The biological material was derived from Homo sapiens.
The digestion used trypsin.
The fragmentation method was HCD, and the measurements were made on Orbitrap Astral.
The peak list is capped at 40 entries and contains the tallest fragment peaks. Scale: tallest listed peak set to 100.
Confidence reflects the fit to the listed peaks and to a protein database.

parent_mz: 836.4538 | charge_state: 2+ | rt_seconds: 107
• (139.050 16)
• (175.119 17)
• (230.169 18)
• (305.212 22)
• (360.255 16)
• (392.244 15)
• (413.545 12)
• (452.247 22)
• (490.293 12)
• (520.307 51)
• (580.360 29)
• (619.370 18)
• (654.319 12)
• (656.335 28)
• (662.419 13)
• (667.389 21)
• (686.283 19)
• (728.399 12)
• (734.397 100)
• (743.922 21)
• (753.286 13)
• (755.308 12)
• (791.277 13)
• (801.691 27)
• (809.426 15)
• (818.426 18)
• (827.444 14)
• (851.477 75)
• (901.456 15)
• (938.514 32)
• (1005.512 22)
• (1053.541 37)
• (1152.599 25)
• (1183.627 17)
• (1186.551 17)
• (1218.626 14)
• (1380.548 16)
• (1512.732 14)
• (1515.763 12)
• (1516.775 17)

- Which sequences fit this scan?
  1) (+304.21)-SQVDSPSSEK(+304.21) (confidence 0.99)

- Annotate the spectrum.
  305.212	cleaved tag
392.244	b(1)
520.307	b(2)
580.360	y(2)
619.370	b(3)
667.389	y(3)
734.397	b(4)
827.444	precursor-H2O++
851.477	y(5)
901.456	b(6)-NH3
938.514	y(6)
1005.512	b(7)
1053.541	y(7)
1152.599	y(8)